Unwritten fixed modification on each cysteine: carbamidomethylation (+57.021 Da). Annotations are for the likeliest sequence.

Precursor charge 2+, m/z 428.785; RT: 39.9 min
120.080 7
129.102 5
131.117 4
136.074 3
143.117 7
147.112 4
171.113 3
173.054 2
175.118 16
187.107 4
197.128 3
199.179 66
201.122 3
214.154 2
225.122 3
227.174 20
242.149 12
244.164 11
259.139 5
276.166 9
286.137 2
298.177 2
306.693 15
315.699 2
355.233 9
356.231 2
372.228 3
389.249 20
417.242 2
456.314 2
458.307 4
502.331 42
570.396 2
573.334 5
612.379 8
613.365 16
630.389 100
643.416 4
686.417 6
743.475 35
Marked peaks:
175.118  y1
276.166  y2
389.249  y3
502.331  y4
630.389  y5
315.699  y5(2+)
743.475  y6
227.174  b2
355.233  b3
259.139  y2-NH3
612.379  y5-H2O
613.365  y5-NH3
306.693  y5-H2O(2+)
199.179  a2
214.154  int LQ-CO
242.149  int LQ
Proposed peptide: ILQLLTR - uncertain; or LLQIITR - uncertain
The sequence fits with Ile and with Leu.
Measured neutral mass: 855.555 Da

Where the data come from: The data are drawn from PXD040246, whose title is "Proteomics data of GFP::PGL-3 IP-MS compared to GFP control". This sample is of Caenorhabditis elegans origin. The sample: material: embryos; treatment: heat stress (26 °C); extract: GFP-Trap immunoprecipitation. Proteins were digested with trypsin. These are HCD spectra acquired on Orbitrap Exploris 480.